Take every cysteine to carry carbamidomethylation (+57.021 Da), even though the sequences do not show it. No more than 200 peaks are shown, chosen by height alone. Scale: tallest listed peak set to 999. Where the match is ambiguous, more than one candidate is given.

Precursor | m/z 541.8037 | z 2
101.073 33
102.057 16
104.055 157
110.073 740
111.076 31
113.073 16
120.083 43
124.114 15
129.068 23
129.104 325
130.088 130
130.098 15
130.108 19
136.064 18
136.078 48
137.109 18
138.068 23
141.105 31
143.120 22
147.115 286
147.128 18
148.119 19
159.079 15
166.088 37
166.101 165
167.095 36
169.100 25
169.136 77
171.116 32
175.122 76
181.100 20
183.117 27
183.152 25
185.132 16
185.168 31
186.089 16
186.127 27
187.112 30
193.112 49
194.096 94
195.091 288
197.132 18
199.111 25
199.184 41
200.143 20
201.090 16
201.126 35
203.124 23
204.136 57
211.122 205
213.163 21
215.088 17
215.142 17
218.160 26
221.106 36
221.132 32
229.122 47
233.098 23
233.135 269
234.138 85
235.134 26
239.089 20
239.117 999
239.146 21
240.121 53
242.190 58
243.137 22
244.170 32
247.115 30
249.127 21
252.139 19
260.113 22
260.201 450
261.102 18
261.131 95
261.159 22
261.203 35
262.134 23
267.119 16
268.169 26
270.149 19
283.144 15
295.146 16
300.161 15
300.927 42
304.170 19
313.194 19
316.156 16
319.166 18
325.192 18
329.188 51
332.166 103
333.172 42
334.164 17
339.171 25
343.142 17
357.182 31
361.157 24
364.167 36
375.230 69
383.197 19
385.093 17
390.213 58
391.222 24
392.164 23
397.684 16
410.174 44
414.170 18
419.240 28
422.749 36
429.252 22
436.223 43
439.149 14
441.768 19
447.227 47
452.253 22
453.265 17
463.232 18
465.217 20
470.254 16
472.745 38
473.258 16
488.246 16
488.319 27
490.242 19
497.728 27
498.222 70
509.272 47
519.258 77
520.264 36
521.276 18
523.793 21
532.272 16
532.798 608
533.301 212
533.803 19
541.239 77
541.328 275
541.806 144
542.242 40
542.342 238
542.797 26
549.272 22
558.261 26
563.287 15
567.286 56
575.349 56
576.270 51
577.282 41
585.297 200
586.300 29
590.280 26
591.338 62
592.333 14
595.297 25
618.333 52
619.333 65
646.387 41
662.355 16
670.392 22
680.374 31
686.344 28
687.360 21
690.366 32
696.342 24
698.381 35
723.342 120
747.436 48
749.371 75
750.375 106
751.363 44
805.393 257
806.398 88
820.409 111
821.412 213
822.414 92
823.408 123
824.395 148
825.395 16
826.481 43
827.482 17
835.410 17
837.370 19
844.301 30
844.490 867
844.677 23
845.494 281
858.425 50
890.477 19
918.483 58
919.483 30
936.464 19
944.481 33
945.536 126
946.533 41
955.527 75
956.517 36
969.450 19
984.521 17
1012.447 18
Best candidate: HTPTASLDLK
Probability: 99%
Modifications: none
Formula: C47H79N13O16
Monoisotopic mass: 1081.5768 Da
Cleavages seen: 9 of 9
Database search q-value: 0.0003
Precursor neutral mass: 1081.593 Da
Fragment ions: immonium H 110.073, immonium H iso1 111.076, y1-H2O 129.104, y1-NH3 130.088, y1-H2O iso1 130.108, y1 147.115, y1 iso1 148.119, internal AS 159.079, internal TP-CO 171.116, internal TP-H2O 181.100, internal SL-H2O 183.117, internal TP 199.111, internal SL 201.126, a2 211.122, b2-H2O 221.106, internal LD 229.122, b2 239.117, b2 iso1 240.121, y2-H2O 242.190, internal PTA-H2O 252.139, y2 260.201, internal PTA 270.149, internal TPT 300.161, internal SLD 316.156, internal PTAS 357.182, y3 375.230, y8²⁺ 422.749, y4 488.319, prec-H2O²⁺ 532.798, prec-H2O²⁺ iso1 533.301, prec-H2O²⁺ iso2 533.803, prec²⁺ 541.806, y5 575.349, b6-H2O 577.282, internal PTASLD 585.297, internal PTASLD iso1 586.300, b6 595.297, y6 646.387, b7-H2O 690.366, y7 747.436, b8-H2O 805.393, b8-H2O iso1 806.398, b8 823.408, y8-H2O 826.481, y8-H2O iso1 827.482, y8 844.490, y8 iso1 845.494, b9-H2O 918.483, b9-H2O iso1 919.483, y9 945.536, y9 iso1 946.533
Probably mixed in: M[+15.9949]IAMVEGSAR, 2+, precursor 540.77. Ions: y1 175.122, b2 261.131, b3 332.166, y4 390.213, y5 519.258, y6 618.333, y7 749.371, y8 820.409

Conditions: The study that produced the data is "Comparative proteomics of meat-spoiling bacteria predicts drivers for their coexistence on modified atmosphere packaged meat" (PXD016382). The proteins underwent trypsin digestion. Acquisition: HCD on Q Exactive HF-X.